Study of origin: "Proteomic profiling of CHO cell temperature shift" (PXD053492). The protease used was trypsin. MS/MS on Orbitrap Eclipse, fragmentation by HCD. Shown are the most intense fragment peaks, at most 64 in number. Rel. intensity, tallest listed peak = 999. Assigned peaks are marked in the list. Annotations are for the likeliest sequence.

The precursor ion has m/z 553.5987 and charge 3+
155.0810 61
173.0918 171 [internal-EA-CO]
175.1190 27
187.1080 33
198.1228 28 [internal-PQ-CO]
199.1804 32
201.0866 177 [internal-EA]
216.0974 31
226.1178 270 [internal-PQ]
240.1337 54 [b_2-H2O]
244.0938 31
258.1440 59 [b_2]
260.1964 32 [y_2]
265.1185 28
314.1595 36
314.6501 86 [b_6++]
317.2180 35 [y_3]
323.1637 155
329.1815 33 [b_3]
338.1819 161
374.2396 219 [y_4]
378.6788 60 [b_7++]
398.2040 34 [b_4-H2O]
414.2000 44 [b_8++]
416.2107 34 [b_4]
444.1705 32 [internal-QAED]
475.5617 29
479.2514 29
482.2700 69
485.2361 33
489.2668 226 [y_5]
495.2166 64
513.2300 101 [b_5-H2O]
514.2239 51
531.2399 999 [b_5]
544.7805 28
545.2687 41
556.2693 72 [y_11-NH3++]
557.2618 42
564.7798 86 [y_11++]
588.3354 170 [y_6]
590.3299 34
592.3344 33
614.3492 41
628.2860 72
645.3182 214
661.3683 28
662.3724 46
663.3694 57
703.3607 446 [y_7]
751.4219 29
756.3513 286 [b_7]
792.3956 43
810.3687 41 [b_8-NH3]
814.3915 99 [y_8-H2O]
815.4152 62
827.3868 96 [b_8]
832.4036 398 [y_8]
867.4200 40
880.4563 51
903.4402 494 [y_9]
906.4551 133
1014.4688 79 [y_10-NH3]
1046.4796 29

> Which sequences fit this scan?
1. KEASDPQAEDVDGGLK, 99%